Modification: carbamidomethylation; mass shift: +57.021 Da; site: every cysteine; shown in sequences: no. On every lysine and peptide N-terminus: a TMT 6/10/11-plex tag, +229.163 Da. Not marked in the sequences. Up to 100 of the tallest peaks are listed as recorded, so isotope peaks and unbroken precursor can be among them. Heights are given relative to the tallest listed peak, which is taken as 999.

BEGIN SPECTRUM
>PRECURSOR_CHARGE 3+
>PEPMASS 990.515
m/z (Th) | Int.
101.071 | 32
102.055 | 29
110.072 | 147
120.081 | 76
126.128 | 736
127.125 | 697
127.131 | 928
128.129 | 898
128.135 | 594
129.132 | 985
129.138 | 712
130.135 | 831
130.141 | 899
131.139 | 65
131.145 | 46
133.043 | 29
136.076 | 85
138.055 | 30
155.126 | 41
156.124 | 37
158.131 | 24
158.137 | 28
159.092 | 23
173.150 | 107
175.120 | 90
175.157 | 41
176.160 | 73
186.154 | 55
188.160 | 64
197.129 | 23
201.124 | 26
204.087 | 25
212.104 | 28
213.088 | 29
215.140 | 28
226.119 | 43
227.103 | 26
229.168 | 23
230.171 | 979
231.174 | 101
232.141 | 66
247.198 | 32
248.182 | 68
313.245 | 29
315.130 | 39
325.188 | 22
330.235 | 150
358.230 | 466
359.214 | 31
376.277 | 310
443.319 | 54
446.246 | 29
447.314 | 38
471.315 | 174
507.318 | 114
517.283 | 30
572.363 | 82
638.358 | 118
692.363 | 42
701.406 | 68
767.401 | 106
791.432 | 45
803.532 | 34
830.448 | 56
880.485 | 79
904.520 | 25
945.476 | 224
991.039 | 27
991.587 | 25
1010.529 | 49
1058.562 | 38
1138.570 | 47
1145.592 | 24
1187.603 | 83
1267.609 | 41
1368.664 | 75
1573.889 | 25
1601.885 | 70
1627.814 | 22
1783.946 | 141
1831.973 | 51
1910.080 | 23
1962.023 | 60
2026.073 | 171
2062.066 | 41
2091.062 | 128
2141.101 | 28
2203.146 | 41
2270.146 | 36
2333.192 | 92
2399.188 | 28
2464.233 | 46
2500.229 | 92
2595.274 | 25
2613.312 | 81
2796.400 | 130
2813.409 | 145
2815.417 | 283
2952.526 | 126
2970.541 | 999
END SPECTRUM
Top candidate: QITEEDLEGKTEEEIEMMK (confidence 99%)
Calculated mass: 2968.5229 Da
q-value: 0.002
Explained peaks:
101.071 immonium Q
102.055 immonium E
126.128 tag reporter
127.125 tag reporter
127.131 tag reporter
128.129 tag reporter
128.135 tag reporter
129.132 tag reporter
129.138 tag reporter
130.135 tag reporter
130.141 tag reporter
131.139 tag reporter
131.145 tag reporter
230.171 whole tag
231.174 whole tag M+1
330.235 a1
358.230 b1
376.277 y1
443.319 a2
471.315 b2
507.318 y2
572.363 b3
638.358 y3
701.406 b4
767.401 y4
830.448 b5
880.485 y5
945.476 b6
1058.562 b7
1138.570 y7
1187.603 b8
1267.609 y8
1368.664 y9
1573.889 a10
1601.885 b10
1831.973 b12
2203.146 b15
2595.274 y18-17

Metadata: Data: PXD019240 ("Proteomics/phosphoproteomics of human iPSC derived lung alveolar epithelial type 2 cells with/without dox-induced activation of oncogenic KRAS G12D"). organism=Homo sapiens. Recorded for this sample: strain: iPSC line with NKX2-1 GFP and SFTPC tdTomato reporters; material: iPSC-derived alveolar epithelial type 2 cells; genotype: doxycycline-inducible KRAS G12D in AAVS1; extract: whole proteome; tmt mix: doxycycline vs vehicle. Proteolysis was carried out with trypsin. Instrument = Q Exactive HF-X. Note that fragments of known charge are reported as if singly charged.